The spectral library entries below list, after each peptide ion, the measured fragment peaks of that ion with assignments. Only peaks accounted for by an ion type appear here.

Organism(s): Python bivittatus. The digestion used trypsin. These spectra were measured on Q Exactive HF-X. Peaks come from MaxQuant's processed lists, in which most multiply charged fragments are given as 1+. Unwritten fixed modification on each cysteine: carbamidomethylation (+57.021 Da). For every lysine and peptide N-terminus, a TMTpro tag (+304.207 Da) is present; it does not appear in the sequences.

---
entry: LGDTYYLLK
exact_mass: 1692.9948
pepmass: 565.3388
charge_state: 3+
mz: [136.076, 249.160, 277.154, 305.214, 390.303, 418.298, 451.320, 475.320, 590.347, 663.400, 673.384, 677.488, 691.394, 826.463, 836.447, 840.551, 854.458, 989.526, 1017.521, 1130.603]
int: [100, 5, 2, 6, 1, 6, 48, 2, 14, 2, 11, 10, 32, 11, 6, 3, 45, 6, 17, 2]
assignment: ["imm. Y", "int YL-CO", "int YL", "whole tag", "a1", "b1", "y1", "b2", "b3", "a4", "b4-H2O", "y3", "b4", "a5", "b5-H2O", "y4", "b5", "a6", "b6", "b7"]
How sure: near certain, 99%

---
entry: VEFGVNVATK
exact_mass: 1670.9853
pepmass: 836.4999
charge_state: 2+
mz: [305.214, 376.288, 404.283, 451.320, 505.331, 533.325, 552.368, 623.404, 652.399, 680.394, 722.473, 737.415, 950.526, 992.606, 1021.601, 1049.595, 1120.632, 1139.675, 1268.716, 1671.992]
int: [21, 16, 35, 31, 4, 28, 26, 30, 4, 18, 10, 20, 30, 11, 4, 22, 15, 12, 12, 100]
assignment: ["whole tag", "a1", "b1", "y1", "a2", "b2", "y2", "y3", "a3", "b3", "y4", "b4", "b6", "y7", "a7", "b7", "b8", "y8", "y9", "p"]
How sure: near certain, 99%

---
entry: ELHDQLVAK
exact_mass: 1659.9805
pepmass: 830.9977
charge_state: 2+
mz: [305.214, 406.262, 434.257, 451.320, 494.236, 519.346, 522.357, 547.341, 621.426, 656.405, 684.400, 734.510, 799.426, 845.542, 862.568, 927.486, 977.595, 1012.574, 1040.569, 1111.643, 1114.654, 1139.638, 1210.675, 1227.739, 1660.989]
int: [6, 3, 23, 18, 2, 3, 24, 14, 14, 5, 10, 8, 23, 4, 11, 17, 9, 4, 18, 2, 9, 17, 9, 4, 100]
assignment: ["whole tag", "a1", "b1", "y1", "int LHDQ", "a2", "y2", "b2", "y3", "a3", "b3", "y4", "b4", "y5-NH3", "y5", "b5", "y6", "a6", "b6", "a7", "y7", "b7", "b8", "y8", "p"]
How sure: near certain, 99%